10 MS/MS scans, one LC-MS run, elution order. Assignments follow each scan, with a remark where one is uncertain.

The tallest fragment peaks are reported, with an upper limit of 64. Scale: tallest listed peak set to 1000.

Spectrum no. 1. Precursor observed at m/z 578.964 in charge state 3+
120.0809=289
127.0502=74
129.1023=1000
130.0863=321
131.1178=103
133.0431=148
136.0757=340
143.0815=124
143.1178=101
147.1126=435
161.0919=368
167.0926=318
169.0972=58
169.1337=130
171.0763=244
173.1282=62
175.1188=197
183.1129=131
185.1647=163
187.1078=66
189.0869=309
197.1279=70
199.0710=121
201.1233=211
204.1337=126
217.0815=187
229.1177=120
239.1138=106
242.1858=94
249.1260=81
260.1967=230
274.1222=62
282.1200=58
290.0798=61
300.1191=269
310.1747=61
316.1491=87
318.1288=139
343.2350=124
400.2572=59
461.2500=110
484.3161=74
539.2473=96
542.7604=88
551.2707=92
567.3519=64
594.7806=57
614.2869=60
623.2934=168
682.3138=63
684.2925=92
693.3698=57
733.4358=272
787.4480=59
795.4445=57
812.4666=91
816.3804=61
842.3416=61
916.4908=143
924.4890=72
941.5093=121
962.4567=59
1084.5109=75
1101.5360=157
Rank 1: no confident match

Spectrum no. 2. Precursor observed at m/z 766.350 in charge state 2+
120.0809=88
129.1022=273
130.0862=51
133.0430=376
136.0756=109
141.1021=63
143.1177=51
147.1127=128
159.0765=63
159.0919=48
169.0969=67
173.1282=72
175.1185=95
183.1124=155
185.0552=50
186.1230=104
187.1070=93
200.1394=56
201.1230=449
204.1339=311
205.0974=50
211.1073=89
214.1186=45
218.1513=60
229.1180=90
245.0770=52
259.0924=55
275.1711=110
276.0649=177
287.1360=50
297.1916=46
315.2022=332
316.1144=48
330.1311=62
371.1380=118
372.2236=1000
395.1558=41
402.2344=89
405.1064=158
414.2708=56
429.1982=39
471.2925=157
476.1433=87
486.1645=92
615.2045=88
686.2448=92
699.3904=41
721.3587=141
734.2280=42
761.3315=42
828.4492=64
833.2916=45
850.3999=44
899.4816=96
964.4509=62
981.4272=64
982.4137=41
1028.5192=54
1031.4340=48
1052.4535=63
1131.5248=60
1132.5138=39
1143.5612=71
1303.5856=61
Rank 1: EVC(+57.02)DEAEE(+57.02)VVPAK - uncertain or EVC(+57.02)DEAE(+57.02)EVVPAK - outside chance
Peak identities for the first candidate:
120.0809=88 ?
129.1022=273 y1-18
130.0862=51 y1-17
133.0430=376 Imm-C(cam)
136.0756=109 ?
141.1021=63 ?
143.1177=51 ?
147.1127=128 y1
159.0765=63 ?
159.0919=48 ?
169.0969=67 ?
173.1282=72 ?
175.1185=95 ?
183.1124=155 ?
185.0552=50 ?
186.1230=104 ?
187.1070=93 ?
200.1394=56 y2-18
201.1230=449 a2
204.1339=311 ?
205.0974=50 ?
211.1073=89 b2-18
214.1186=45 ?
218.1513=60 y2
229.1180=90 b2
245.0770=52 ?
259.0924=55 ?
275.1711=110 ?
276.0649=177 ?
287.1360=50 ?
297.1916=46 y3-18
315.2022=332 y3
316.1144=48 internal DEA
330.1311=62 internal EAE
371.1380=118 b3-18
372.2236=1000 ?
395.1558=41 ?
402.2344=89 ?
405.1064=158 internal C(+57.02)DE
414.2708=56 y4
429.1982=39 ?
471.2925=157 ?
476.1433=87 internal C(+57.02)DEA
486.1645=92 b4-18
615.2045=88 b5-18
686.2448=92 b6-18
699.3904=41 y6
721.3587=141 ?
734.2280=42 ?
761.3315=42 ?
828.4492=64 y7
833.2916=45 b7
850.3999=44 ?
899.4816=96 y8
964.4509=62 ?
981.4272=64 ?
982.4137=41 ?
1028.5192=54 y9
1031.4340=48 ?
1052.4535=63 ?
1131.5248=60 ?
1132.5138=39 ?
1143.5612=71 y10
1303.5856=61 y11

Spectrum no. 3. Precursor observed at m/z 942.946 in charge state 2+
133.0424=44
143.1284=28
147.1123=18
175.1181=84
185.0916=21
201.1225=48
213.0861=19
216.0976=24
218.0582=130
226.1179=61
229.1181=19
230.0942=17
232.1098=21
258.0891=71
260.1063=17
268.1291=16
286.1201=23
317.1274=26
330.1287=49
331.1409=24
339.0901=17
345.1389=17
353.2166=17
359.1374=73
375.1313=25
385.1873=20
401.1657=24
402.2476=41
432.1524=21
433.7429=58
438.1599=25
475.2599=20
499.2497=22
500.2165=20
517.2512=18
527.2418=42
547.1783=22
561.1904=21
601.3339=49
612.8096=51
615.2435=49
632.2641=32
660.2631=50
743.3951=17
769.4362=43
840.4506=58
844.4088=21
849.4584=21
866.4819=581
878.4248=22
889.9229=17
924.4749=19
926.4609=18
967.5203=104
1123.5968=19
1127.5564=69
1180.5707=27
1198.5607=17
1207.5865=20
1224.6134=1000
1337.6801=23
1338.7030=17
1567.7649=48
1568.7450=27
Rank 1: GC(+57.02)VDDLPC(+57.02)TPPAAQGGLR picked at isotope +1 - secure
PTMs: carbamidomethylation on C2 and carbamidomethylation on C8
Formula: C77H126N24O27S2
Theoretical neutral mass: 1882.8666 Da
Peak identities:
133.0424=44 Imm-C(cam)
143.1284=28 ?
147.1123=18 ?
175.1181=84 y1
185.0916=21 ?
201.1225=48 internal DL-28
213.0861=19 ?
216.0976=24 ?
218.0582=130 b2
226.1179=61 ?
229.1181=19 internal DL
230.0942=17 internal PC(+57.02)-28
232.1098=21 internal C(+57.02)V-28
258.0891=71 internal PC(+57.02)
260.1063=17 internal C(+57.02)V
268.1291=16 ?
286.1201=23 ?
317.1274=26 b3
330.1287=49 internal VDD
331.1409=24 ?
339.0901=17 ?
345.1389=17 ?
353.2166=17 ?
359.1374=73 internal PC(+57.02)T
375.1313=25 internal C(+57.02)VD
385.1873=20 ?
401.1657=24 ?
402.2476=41 y4
432.1524=21 b4
433.7429=58 y9^2
438.1599=25 ?
475.2599=20 y10-18^2
499.2497=22 ?
500.2165=20 ?
517.2512=18 ?
527.2418=42 ?
547.1783=22 b5
561.1904=21 ?
601.3339=49 y6
612.8096=51 y12^2
615.2435=49 ?
632.2641=32 a6
660.2631=50 b6
743.3951=17 ?
769.4362=43 y8
840.4506=58 ?
844.4088=21 ?
849.4584=21 y9-17
866.4819=581 y9
878.4248=22 ?
889.9229=17 ?
924.4749=19 ?
926.4609=18 ?
967.5203=104 y10
1123.5968=19 ?
1127.5564=69 y11
1180.5707=27 ?
1198.5607=17 ?
1207.5865=20 y12-17
1224.6134=1000 y12
1337.6801=23 y13
1338.7030=17 ?
1567.7649=48 y15
1568.7450=27 ?

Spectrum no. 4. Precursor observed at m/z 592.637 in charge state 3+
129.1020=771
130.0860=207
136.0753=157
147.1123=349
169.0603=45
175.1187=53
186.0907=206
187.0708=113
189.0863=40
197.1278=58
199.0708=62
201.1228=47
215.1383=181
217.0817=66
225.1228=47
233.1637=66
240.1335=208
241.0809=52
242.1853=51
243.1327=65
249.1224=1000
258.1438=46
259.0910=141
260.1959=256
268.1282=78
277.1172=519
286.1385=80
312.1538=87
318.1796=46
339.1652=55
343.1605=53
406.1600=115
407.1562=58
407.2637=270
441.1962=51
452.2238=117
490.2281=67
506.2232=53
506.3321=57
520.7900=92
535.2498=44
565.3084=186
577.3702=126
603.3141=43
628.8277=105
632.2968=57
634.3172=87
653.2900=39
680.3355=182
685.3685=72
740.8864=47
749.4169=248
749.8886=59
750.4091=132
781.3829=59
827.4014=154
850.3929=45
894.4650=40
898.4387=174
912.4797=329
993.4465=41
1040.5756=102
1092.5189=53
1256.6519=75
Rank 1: FEELSEKYGDAVFLK picked at isotope +1 - secure
PTMs: none
Formula: C83H123N17O26
Theoretical neutral mass: 1773.8825 Da
Peak identities:
129.1020=771 y1-18
130.0860=207 y1-17
136.0753=157 Imm-Y
147.1123=349 y1
169.0603=45 ?
175.1187=53 ?
186.0907=206 ?
187.0708=113 internal DA
189.0863=40 internal SE-28
197.1278=58 ?
199.0708=62 internal SE-18
201.1228=47 internal LS
215.1383=181 internal EL-28
217.0817=66 internal SE
225.1228=47 internal EL-18
233.1637=66 ?
240.1335=208 internal EK-18
241.0809=52 internal EE-18
242.1853=51 y2-18
243.1327=65 internal EL
249.1224=1000 a2
258.1438=46 internal EK
259.0910=141 internal EE
260.1959=256 y2
268.1282=78 ?
277.1172=519 b2
286.1385=80 internal DAV
312.1538=87 ?
318.1796=46 internal AVF
339.1652=55 ?
343.1605=53 internal GDAV
406.1600=115 b3
407.1562=58 internal YGDA
407.2637=270 y3
441.1962=51 ?
452.2238=117 ?
490.2281=67 ?
506.2232=53 ?
506.3321=57 y4
520.7900=92 y9^2
535.2498=44 ?
565.3084=186 ?
577.3702=126 y5
603.3141=43 ?
628.8277=105 y11^2
632.2968=57 ?
634.3172=87 ?
653.2900=39 ?
680.3355=182 ?
685.3685=72 y12^2
740.8864=47 y13-18^2
749.4169=248 y7
749.8886=59 y13^2
750.4091=132 ?
781.3829=59 ?
827.4014=154 ?
850.3929=45 ?
894.4650=40 y8-18
898.4387=174 ?
912.4797=329 y8
993.4465=41 ?
1040.5756=102 y9
1092.5189=53 ?
1256.6519=75 y11

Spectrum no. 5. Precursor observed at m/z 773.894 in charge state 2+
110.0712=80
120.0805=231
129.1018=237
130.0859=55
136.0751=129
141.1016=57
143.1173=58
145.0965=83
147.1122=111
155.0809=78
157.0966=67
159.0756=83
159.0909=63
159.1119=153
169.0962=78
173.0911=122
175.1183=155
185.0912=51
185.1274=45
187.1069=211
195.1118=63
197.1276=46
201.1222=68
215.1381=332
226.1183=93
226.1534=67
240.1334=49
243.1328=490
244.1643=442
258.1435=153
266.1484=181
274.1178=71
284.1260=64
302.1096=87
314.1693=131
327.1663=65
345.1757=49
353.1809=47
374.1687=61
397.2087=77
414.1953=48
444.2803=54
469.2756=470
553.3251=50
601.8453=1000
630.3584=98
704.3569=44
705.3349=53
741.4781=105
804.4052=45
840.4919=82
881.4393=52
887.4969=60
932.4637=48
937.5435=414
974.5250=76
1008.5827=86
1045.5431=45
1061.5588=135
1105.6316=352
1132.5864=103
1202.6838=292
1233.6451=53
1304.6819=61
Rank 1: (+57.02)-APFEIQVVDEASGK - outside chance or APFE(+57.02)IQVVDEASGK - outside chance
Peak identities for the first candidate:
110.0712=80 ?
120.0805=231 Imm-F
129.1018=237 y1-18
130.0859=55 y1-17
136.0751=129 ?
141.1016=57 ?
143.1173=58 ?
145.0965=83 ?
147.1122=111 y1
155.0809=78 ?
157.0966=67 ?
159.0756=83 ?
159.0909=63 ?
159.1119=153 ?
169.0962=78 ?
173.0911=122 ?
175.1183=155 ?
185.0912=51 ?
185.1274=45 ?
187.1069=211 y2-17
195.1118=63 ?
197.1276=46 ?
201.1222=68 ?
215.1381=332 ?
226.1183=93 b2
226.1534=67 ?
240.1334=49 ?
243.1328=490 ?
244.1643=442 ?
258.1435=153 ?
266.1484=181 ?
274.1178=71 ?
284.1260=64 ?
302.1096=87 ?
314.1693=131 ?
327.1663=65 ?
345.1757=49 y4-17
353.1809=47 y7^2
374.1687=61 ?
397.2087=77 ?
414.1953=48 ?
444.2803=54 ?
469.2756=470 ?
553.3251=50 ?
601.8453=1000 ?
630.3584=98 ?
704.3569=44 ?
705.3349=53 y7
741.4781=105 ?
804.4052=45 y8
840.4919=82 ?
881.4393=52 ?
887.4969=60 ?
932.4637=48 y9
937.5435=414 ?
974.5250=76 ?
1008.5827=86 ?
1045.5431=45 y10
1061.5588=135 ?
1105.6316=352 ?
1132.5864=103 ?
1202.6838=292 ?
1233.6451=53 ?
1304.6819=61 ?

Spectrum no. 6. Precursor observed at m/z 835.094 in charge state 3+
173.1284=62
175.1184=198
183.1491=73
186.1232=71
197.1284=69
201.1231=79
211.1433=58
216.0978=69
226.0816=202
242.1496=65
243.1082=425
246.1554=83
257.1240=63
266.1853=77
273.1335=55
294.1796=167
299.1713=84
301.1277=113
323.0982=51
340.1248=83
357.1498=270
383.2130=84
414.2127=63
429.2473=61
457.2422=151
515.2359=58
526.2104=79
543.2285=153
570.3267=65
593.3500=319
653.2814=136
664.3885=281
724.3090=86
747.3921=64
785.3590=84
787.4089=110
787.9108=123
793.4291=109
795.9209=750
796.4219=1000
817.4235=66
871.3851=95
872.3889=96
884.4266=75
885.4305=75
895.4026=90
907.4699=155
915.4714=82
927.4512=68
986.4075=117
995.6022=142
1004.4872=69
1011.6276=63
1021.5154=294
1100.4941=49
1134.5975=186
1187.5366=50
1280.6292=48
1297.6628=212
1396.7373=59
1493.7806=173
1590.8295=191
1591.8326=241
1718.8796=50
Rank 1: NQNWIQGAPPVYLNNEAPLHAR picked at isotope +1 - secure
PTMs: none
Formula: C112H168N34O32
Theoretical neutral mass: 2501.2564 Da
Peak identities:
173.1284=62 ?
175.1184=198 y1
183.1491=73 internal PL-28
186.1232=71 ?
197.1284=69 internal PV
201.1231=79 ?
211.1433=58 internal PL
216.0978=69 ?
226.0816=202 b2-17
242.1496=65 internal IQ
243.1082=425 b2
246.1554=83 y2
257.1240=63 internal QGA
266.1853=77 ?
273.1335=55 internal NW-28
294.1796=167 internal PPV
299.1713=84 internal IQG
301.1277=113 internal NW
323.0982=51 ?
340.1248=83 b3-17
357.1498=270 b3
383.2130=84 y3
414.2127=63 internal NWI
429.2473=61 ?
457.2422=151 internal PPVY
515.2359=58 a4
526.2104=79 ?
543.2285=153 b4
570.3267=65 internal PPVYL
593.3500=319 y5
653.2814=136 ?
664.3885=281 y6
724.3090=86 ?
747.3921=64 y13^2
785.3590=84 ?
787.4089=110 y14-17^2
787.9108=123 y14-17^2 13C
793.4291=109 y7
795.9209=750 y14^2
796.4219=1000 y14^2 13C
817.4235=66 ?
871.3851=95 ?
872.3889=96 ?
884.4266=75 ?
885.4305=75 ?
895.4026=90 b8-17
907.4699=155 y8
915.4714=82 y17-17^2
927.4512=68 ?
986.4075=117 ?
995.6022=142 ?
1004.4872=69 y9-17
1011.6276=63 ?
1021.5154=294 y9
1100.4941=49 ?
1134.5975=186 y10
1187.5366=50 ?
1280.6292=48 y11-17
1297.6628=212 y11
1396.7373=59 y12
1493.7806=173 y13
1590.8295=191 y14
1591.8326=241 y14 13C
1718.8796=50 y16

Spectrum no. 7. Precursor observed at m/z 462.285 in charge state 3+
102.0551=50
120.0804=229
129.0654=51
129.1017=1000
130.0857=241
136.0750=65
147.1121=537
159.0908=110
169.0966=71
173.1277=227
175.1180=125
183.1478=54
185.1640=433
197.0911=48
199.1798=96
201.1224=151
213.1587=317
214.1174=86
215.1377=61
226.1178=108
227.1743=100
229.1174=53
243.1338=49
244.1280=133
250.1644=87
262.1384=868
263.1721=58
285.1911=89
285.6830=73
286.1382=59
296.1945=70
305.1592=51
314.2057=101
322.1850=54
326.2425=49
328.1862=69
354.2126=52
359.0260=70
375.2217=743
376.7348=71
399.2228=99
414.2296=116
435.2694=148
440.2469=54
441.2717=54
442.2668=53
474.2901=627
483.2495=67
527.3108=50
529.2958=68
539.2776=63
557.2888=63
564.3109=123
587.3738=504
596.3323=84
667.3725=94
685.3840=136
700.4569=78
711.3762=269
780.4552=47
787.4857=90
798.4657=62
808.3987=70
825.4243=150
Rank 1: (+57.02)-VKEIASLLVLDK - uncertain or VK(+57.02)EIASLLVLDK - outside chance
Peak identities for the first candidate:
102.0551=50 Imm-E
120.0804=229 ?
129.0654=51 ?
129.1017=1000 a1
130.0857=241 y1-17
136.0750=65 ?
147.1121=537 y1
159.0908=110 ?
169.0966=71 ?
173.1277=227 internal SL-28
175.1180=125 ?
183.1478=54 ?
185.1640=433 internal LV-28
197.0911=48 ?
199.1798=96 internal LL-28
201.1224=151 internal SL
213.1587=317 internal LV
214.1174=86 ?
215.1377=61 internal EI-28
226.1178=108 ?
227.1743=100 internal LL
229.1174=53 internal LD
243.1338=49 internal EI
244.1280=133 y2-18
250.1644=87 ?
262.1384=868 y2
263.1721=58 ?
285.1911=89 b2
285.6830=73 ?
286.1382=59 ?
296.1945=70 internal SLL-18
305.1592=51 ?
314.2057=101 internal SLL
322.1850=54 ?
326.2425=49 internal LLV
328.1862=69 internal VLD
354.2126=52 ?
359.0260=70 ?
375.2217=743 y3
376.7348=71 ?
399.2228=99 ?
414.2296=116 b3
435.2694=148 ?
440.2469=54 ?
441.2717=54 internal LVLD
442.2668=53 internal KEIA
474.2901=627 y4
483.2495=67 ?
527.3108=50 b4
529.2958=68 ?
539.2776=63 ?
557.2888=63 ?
564.3109=123 ?
587.3738=504 y5
596.3323=84 ?
667.3725=94 b6-18
685.3840=136 b6
700.4569=78 y6
711.3762=269 ?
780.4552=47 b7-18
787.4857=90 y7
798.4657=62 b7
808.3987=70 ?
825.4243=150 ?

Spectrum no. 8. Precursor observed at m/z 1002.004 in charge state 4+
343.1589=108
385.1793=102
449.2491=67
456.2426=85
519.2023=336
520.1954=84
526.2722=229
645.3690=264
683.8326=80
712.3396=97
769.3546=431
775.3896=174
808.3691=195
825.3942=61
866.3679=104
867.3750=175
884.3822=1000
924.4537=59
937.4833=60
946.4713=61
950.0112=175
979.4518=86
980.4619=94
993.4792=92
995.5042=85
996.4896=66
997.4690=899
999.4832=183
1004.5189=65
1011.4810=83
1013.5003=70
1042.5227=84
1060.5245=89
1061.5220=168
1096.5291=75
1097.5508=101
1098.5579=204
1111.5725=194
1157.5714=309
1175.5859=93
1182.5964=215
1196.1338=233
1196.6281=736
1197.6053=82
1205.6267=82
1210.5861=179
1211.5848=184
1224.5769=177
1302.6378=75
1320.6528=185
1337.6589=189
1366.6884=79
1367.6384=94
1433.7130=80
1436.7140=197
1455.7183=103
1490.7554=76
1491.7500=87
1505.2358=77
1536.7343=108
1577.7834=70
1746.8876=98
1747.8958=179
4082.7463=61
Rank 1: GIPLWQHYADIAGNPIPHTLPVPC(+57.02)FNVIN(+0.98)GGEHAGNK - probable
PTMs: carbamidomethylation on C24 and deamidation on N29
Formula: C182H270N50O51S
Theoretical neutral mass: 4003.9792 Da
Peak identities:
343.1589=108 internal IN(+0.98)GG
385.1793=102 y8^2
449.2491=67 internal IPHT
456.2426=85 ?
519.2023=336 internal PC(+57.02)FN
520.1954=84 ?
526.2722=229 y5
645.3690=264 internal PHTLPV
683.8326=80 ?
712.3396=97 y7
769.3546=431 y8
775.3896=174 ?
808.3691=195 ?
825.3942=61 ?
866.3679=104 y9-18
867.3750=175 ?
884.3822=1000 y9
924.4537=59 ?
937.4833=60 ?
946.4713=61 ?
950.0112=175 ?
979.4518=86 y10-18
980.4619=94 y10-18 13C
993.4792=92 ?
995.5042=85 b8
996.4896=66 ?
997.4690=899 y10
999.4832=183 ?
1004.5189=65 ?
1011.4810=83 ?
1013.5003=70 ?
1042.5227=84 ?
1060.5245=89 ?
1061.5220=168 ?
1096.5291=75 y11
1097.5508=101 ?
1098.5579=204 b30^3
1111.5725=194 ?
1157.5714=309 ?
1175.5859=93 ?
1182.5964=215 ?
1196.1338=233 b22^2
1196.6281=736 ?
1197.6053=82 ?
1205.6267=82 ?
1210.5861=179 y12
1211.5848=184 y12 13C
1224.5769=177 ?
1302.6378=75 ?
1320.6528=185 y25^2
1337.6589=189 ?
1366.6884=79 ?
1367.6384=94 ?
1433.7130=80 ?
1436.7140=197 ?
1455.7183=103 ?
1490.7554=76 ?
1491.7500=87 ?
1505.2358=77 ?
1536.7343=108 b14
1577.7834=70 ?
1746.8876=98 b16
1747.8958=179 b16 13C
4082.7463=61 ?

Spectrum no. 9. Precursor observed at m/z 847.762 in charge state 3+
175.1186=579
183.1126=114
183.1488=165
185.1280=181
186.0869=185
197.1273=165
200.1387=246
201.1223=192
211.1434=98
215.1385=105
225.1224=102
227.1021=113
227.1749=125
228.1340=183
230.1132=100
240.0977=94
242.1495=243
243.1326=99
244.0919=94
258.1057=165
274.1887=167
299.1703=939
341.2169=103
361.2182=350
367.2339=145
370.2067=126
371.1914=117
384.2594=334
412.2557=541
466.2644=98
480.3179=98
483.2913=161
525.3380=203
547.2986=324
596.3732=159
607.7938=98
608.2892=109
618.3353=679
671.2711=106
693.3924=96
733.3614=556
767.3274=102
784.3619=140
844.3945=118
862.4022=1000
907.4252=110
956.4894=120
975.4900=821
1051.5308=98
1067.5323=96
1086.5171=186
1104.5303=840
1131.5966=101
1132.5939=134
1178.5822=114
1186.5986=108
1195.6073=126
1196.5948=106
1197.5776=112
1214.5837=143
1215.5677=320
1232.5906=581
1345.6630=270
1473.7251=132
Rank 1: IANILANNDQQLQEIEDAWSVR picked at isotope +1 - secure
PTMs: none
Formula: C109H174N32O38
Theoretical neutral mass: 2539.2667 Da
Peak identities:
175.1186=579 y1
183.1126=114 ?
183.1488=165 ?
185.1280=181 b2
186.0869=185 internal AN
197.1273=165 ?
200.1387=246 internal NI-28
201.1223=192 ?
211.1434=98 ?
215.1385=105 internal EI-28
225.1224=102 internal EI-18
227.1021=113 ?
227.1749=125 internal IL
228.1340=183 internal NI
230.1132=100 internal QE-28
240.0977=94 internal QE-18
242.1495=243 internal QL
243.1326=99 internal EI
244.0919=94 internal DQ
258.1057=165 internal QE
274.1887=167 y2
299.1703=939 b3
341.2169=103 internal NIL
361.2182=350 y3
367.2339=145 ?
370.2067=126 internal QQL
371.1914=117 internal LQE
384.2594=334 a4
412.2557=541 b4
466.2644=98 ?
480.3179=98 ?
483.2913=161 ?
525.3380=203 b5
547.2986=324 y4
596.3732=159 b6
607.7938=98 y10-18^2
608.2892=109 y10-17^2
618.3353=679 y5
671.2711=106 ?
693.3924=96 b7-17
733.3614=556 y6
767.3274=102 ?
784.3619=140 ?
844.3945=118 y7-18
862.4022=1000 y7
907.4252=110 y15-17^2
956.4894=120 ?
975.4900=821 y8
1051.5308=98 ?
1067.5323=96 ?
1086.5171=186 y9-18
1104.5303=840 y9
1131.5966=101 ?
1132.5939=134 ?
1178.5822=114 y20^2
1186.5986=108 ?
1195.6073=126 b11
1196.5948=106 ?
1197.5776=112 ?
1214.5837=143 y10-18
1215.5677=320 y10-17
1232.5906=581 y10
1345.6630=270 y11
1473.7251=132 y12

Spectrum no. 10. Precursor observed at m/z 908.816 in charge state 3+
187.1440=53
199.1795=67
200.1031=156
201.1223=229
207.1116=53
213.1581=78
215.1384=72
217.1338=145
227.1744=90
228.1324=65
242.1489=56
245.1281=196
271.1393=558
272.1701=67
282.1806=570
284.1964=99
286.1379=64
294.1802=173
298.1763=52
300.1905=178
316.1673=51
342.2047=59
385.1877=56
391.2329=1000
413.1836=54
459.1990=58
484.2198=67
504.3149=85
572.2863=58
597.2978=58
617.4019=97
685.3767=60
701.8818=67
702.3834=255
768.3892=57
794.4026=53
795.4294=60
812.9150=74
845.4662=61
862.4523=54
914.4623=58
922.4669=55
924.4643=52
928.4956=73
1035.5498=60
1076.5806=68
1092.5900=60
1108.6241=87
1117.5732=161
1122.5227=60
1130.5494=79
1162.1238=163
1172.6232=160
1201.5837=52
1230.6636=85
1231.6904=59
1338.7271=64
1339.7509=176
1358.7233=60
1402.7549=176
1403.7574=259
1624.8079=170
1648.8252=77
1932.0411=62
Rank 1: AAQMGILALMVHEQLGNVDDILPFK picked at isotope +1 - secure
PTMs: none
Formula: C122H199N31O35S2
Theoretical neutral mass: 2722.4186 Da
Peak identities:
187.1440=53 ?
199.1795=67 ?
200.1031=156 ?
201.1223=229 ?
207.1116=53 ?
213.1581=78 ?
215.1384=72 ?
217.1338=145 ?
227.1744=90 ?
228.1324=65 ?
242.1489=56 ?
245.1281=196 ?
271.1393=558 b3
272.1701=67 ?
282.1806=570 ?
284.1964=99 internal GIL
286.1379=64 ?
294.1802=173 y2
298.1763=52 ?
300.1905=178 ?
316.1673=51 internal ALM
342.2047=59 ?
385.1877=56 ?
391.2329=1000 y3
413.1836=54 ?
459.1990=58 b5
484.2198=67 ?
504.3149=85 y4
572.2863=58 b6
597.2978=58 ?
617.4019=97 y5
685.3767=60 b7
701.8818=67 ?
702.3834=255 ?
768.3892=57 ?
794.4026=53 ?
795.4294=60 ?
812.9150=74 y14^2
845.4662=61 ?
862.4523=54 y15^2
914.4623=58 ?
922.4669=55 ?
924.4643=52 ?
928.4956=73 y8-18
1035.5498=60 ?
1076.5806=68 y19^2
1092.5900=60 ?
1108.6241=87 ?
1117.5732=161 y10
1122.5227=60 ?
1130.5494=79 ?
1162.1238=163 ?
1172.6232=160 ?
1201.5837=52 ?
1230.6636=85 y11
1231.6904=59 ?
1338.7271=64 ?
1339.7509=176 ?
1358.7233=60 y12
1402.7549=176 ?
1403.7574=259 ?
1624.8079=170 y14
1648.8252=77 ?
1932.0411=62 ?

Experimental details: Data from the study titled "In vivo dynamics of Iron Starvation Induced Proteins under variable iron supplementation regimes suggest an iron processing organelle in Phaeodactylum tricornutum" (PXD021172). The origin of the sample is Phaeodactylum tricornutum. Experimental condition: material: cells. Enzyme used for proteolysis: trypsin. Instrument used: Q Exactive Plus.